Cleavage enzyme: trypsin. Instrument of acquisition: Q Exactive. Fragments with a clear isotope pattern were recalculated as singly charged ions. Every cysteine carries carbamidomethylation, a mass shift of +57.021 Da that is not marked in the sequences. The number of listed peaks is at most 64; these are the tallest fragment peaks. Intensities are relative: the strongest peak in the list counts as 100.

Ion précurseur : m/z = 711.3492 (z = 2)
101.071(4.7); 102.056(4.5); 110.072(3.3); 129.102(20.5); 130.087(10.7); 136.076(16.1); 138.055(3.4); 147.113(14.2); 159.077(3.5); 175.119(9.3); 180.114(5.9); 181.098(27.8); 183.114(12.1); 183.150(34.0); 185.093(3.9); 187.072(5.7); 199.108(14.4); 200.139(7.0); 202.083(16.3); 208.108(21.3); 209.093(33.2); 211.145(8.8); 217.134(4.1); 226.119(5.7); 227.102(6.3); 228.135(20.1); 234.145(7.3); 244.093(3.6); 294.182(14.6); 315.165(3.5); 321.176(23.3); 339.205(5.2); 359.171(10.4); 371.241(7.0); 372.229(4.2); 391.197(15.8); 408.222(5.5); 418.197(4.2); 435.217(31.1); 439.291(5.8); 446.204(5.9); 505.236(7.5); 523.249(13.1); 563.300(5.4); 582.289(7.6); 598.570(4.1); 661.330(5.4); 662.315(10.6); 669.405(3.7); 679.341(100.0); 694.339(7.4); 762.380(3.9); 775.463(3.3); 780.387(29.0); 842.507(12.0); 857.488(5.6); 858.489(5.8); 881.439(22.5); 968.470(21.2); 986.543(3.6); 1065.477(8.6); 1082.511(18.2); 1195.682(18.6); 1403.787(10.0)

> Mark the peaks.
{"y(1)": 147.11, "y(2)": 234.15, "y(3)": 321.18, "y(4)": 435.22, "y(5)": 582.29, "y(6)": 679.34, "y(7)": 780.39, "y(8)": 881.44, "y(9)": 968.47, "y(10)": 1082.51, "b(2)": 227.10, "y(1)-H2O": 129.10, "y(1)-NH3": 130.09, "y(4)-NH3": 418.20, "y(6)-H2O": 661.33, "y(6)-NH3": 662.32, "y(7)-H2O": 762.38, "y(10)-NH3": 1065.48, "b(2)-H2O": 209.09, "b(5)-H2O": 523.25, "a(1)": 102.06, "a(2)": 199.11, "internal-PI-CO": 183.15, "internal-IN-CO": 200.14, "internal-NS": 202.08, "internal-PI": 211.15, "internal-IN": 228.14, "internal-INS": 315.17, "internal-PFN": 359.17, "internal-PFNS": 446.20}

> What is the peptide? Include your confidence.
1. EPINSTTPFNSSK - 0.99